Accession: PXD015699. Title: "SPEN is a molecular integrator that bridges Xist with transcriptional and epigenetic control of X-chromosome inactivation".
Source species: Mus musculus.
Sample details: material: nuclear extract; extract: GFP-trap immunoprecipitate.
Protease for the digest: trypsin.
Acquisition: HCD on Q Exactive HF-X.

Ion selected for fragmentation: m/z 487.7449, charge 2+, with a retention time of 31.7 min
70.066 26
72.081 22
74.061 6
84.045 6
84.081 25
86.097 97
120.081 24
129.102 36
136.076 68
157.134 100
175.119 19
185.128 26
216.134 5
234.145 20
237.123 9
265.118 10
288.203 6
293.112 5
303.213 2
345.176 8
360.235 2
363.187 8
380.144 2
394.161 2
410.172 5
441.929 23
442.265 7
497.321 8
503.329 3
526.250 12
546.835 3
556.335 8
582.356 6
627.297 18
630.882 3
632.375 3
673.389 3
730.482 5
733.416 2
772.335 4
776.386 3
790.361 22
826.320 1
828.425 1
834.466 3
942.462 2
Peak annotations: 234.145 (y2), 363.187 (y3), 526.250 (y4), 627.297 (y5), 790.361 (y6), 185.128 (b2), 129.102 (y1-H2O), 216.134 (y2-H2O), 345.176 (y3-H2O), 157.134 (a2), 237.123 (internal-YT-CO), 265.118 (internal-YT), 293.112 (internal-YE), 380.144 (internal-YES), 394.161 (internal-TYE), 74.061 (immonium T), 84.045 (immonium E-H2O), 84.081 (immonium K-NH3), 86.097 (immonium L/I), 136.076 (immonium Y)
Possible sequences:
1) ALYTYESK: almost certain
Mods: none
Error: -0.4 ppm
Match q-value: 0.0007
Order not shown by the fragments: A1-L2, S7-K8